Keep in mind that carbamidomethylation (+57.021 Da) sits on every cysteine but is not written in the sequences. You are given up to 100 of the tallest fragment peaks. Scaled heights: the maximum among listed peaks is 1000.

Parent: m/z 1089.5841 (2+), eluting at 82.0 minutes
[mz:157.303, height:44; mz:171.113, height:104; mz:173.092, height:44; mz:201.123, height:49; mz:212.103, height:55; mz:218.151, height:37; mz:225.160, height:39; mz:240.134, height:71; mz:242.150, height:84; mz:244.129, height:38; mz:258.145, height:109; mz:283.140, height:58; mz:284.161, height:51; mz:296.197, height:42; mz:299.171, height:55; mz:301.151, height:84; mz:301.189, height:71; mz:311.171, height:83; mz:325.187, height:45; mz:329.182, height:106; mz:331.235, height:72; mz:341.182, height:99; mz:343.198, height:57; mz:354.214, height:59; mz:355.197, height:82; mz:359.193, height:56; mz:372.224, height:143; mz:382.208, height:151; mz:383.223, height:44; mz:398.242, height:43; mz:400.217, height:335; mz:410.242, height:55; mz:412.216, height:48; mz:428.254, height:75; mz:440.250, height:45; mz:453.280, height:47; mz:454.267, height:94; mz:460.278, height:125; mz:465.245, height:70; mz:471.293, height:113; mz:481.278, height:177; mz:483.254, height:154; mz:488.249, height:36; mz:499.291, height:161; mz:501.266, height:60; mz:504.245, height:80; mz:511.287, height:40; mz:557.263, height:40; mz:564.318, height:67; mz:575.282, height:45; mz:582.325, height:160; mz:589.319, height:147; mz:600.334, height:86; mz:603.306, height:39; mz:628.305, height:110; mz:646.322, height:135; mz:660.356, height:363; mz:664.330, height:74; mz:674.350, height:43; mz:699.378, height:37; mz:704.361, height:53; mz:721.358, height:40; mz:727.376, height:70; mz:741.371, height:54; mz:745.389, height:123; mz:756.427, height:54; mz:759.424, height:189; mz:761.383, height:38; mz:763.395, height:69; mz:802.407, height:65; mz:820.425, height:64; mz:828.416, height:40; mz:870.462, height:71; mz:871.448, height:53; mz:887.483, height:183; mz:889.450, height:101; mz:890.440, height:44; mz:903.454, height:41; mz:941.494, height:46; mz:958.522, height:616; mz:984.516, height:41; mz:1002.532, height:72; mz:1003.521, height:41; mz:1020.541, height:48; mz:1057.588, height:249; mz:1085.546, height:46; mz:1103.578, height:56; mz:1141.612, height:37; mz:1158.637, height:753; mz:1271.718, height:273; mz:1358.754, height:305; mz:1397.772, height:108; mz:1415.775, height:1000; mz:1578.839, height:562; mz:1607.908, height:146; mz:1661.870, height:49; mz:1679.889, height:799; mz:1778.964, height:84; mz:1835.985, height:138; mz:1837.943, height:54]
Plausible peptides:
1. VAATGVTYGSITVAQVAEELAK 99%
PTMs: none | Molecular formula: C96H160N24O33 | Monoisotopic mass: 2177.1580 Da | Explained intensity: 76% | From protein: Large ribosomal subunit protein bL9 (rplI, D8DYP3) | Protein's organism: Segatella baroniae | Neutral mass: 2177.154 Da | Stretches of unproven order: V1-A2, A21-K22
Fragment annotation:
mz,ion
171.11,b2
173.09,AT internal
201.12,y2-NH3
218.15,y2
240.13,TGV-H2O internal
242.15,b3
244.13,AAT internal
258.15,TGV internal
299.17,VAQ internal
301.15,AATG internal
325.19,b4-H2O
329.18,ATGV internal
331.24,y3
343.20,b4
359.19,TGVT internal
372.22,a5
382.21,b5-H2O
398.24,VAQV internal
400.22,b5
460.28,y4
471.29,a6
481.28,b6-H2O
499.29,b6
582.33,b7-H2O
589.32,y5
600.33,b7
660.36,y6
699.38,y14-H2O^2
745.39,b8-H2O
759.42,y7
763.40,b8
802.41,b9-H2O
820.43,b9
870.46,y8-NH3
887.48,y8
889.45,b10-H2O
941.49,y9-NH3
958.52,y9
1002.53,b11-H2O
1020.54,b11
1057.59,y10
1103.58,b12-H2O
1141.61,y11-NH3
1158.64,y11
1271.72,y12
1358.75,y13
1397.77,y14-H2O
1415.78,y14
1578.84,y15
1661.87,y16-H2O
1679.89,y16
1778.96,y17
1835.99,y18

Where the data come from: Derived from Segatella baroniae B14. Recorded for this sample: strain: B14; material: cells; medium: M2-B. The protein sample was treated with trypsin for digestion. Spectra were acquired by HCD fragmentation; the instrument was Q Exactive HF.